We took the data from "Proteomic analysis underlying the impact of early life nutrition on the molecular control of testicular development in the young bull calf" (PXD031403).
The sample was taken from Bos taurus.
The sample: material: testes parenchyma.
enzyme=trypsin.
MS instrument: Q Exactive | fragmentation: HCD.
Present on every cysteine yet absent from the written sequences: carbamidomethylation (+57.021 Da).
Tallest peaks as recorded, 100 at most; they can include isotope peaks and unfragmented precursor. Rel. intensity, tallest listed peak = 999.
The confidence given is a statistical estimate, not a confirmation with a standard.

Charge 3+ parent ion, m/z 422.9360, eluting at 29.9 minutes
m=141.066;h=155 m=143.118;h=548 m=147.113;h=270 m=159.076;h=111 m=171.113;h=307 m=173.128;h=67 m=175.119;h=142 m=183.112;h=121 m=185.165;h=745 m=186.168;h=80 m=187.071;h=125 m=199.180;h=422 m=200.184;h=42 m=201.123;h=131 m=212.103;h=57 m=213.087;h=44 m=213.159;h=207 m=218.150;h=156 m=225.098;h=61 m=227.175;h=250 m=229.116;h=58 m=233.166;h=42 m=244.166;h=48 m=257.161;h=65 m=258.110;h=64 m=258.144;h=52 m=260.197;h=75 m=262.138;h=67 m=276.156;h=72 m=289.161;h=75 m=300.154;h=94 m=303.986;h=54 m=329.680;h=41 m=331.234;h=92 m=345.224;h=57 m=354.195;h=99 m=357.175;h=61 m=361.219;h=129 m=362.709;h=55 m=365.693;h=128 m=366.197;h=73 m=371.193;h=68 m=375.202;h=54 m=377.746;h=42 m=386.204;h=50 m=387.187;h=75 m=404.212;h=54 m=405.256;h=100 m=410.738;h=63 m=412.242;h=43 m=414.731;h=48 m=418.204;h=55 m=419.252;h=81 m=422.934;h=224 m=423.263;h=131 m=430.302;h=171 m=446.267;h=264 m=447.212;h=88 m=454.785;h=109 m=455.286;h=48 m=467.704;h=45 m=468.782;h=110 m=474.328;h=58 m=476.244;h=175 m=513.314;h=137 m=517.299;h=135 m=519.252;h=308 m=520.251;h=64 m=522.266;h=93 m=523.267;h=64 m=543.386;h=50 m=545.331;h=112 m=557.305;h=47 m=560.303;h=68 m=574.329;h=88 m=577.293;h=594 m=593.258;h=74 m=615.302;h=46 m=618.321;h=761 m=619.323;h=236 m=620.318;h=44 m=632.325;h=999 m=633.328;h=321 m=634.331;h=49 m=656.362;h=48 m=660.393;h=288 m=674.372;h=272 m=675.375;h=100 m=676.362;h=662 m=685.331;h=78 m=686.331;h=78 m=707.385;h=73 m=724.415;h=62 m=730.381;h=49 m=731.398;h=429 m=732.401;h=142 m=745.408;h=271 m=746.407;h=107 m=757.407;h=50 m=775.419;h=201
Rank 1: LRKDPNIVIAK
How sure: 90%
PTMs: none
Formula: C57H103N17O15
Precursor error: +3.3 ppm
Matched intensity: 13%
Cleavages seen: 6 of 10
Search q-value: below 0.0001
Protein match: Protein disulfide-isomerase A3 (PDIA3, P38657)
Residues: 423-433
Organism: Bos taurus
Observed mass: 1265.786 Da
Order not shown by the fragments: L1-D4, P5-N6
Peaks accounted for: 147.113 -> y1, 201.123 -> y2-NH3, 218.150 -> y2, 257.161 -> b4 2+, 331.234 -> y3, 354.195 -> b6-NH3 2+, 362.709 -> b6 2+, 377.746 -> y7 2+, 410.738 -> b7-NH3 2+, 419.252 -> b7 2+, 422.934 -> parent 3+, 430.302 -> y4, 468.782 -> b8 2+, 513.314 -> b4, 543.386 -> y5, 707.385 -> b6-NH3, 724.415 -> b6